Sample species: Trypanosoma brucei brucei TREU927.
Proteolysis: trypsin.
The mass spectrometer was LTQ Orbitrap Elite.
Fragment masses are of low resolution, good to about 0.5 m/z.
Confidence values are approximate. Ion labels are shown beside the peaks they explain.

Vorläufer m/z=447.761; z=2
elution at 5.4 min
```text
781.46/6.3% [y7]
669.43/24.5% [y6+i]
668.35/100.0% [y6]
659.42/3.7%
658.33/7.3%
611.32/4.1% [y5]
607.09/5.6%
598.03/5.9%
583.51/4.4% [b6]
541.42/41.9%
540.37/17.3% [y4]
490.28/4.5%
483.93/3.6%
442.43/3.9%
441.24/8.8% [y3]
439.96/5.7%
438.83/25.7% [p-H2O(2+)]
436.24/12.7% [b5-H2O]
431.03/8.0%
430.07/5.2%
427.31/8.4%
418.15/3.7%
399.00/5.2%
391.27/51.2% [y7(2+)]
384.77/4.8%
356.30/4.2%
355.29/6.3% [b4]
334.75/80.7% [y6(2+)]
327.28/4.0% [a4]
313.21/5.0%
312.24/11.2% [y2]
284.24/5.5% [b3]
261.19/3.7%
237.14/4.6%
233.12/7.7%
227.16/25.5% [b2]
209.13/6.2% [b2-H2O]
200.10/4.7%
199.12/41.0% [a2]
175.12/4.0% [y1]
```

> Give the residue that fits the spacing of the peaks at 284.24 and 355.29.
The distance between the peaks is 71.05, which fits the residue mass of alanine (A), 71.04.

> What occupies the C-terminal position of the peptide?
R, that is, arginine.

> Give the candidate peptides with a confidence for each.
ILGAVEHR
ID confidence: 0.99

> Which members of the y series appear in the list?
y1, y2, y3, y4, y5, y6 and y7.

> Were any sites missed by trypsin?
Count: 0.

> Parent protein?
Mitochondrial RNA binding protein (Tb11.01.8620, Q381A0), residues 331 to 338.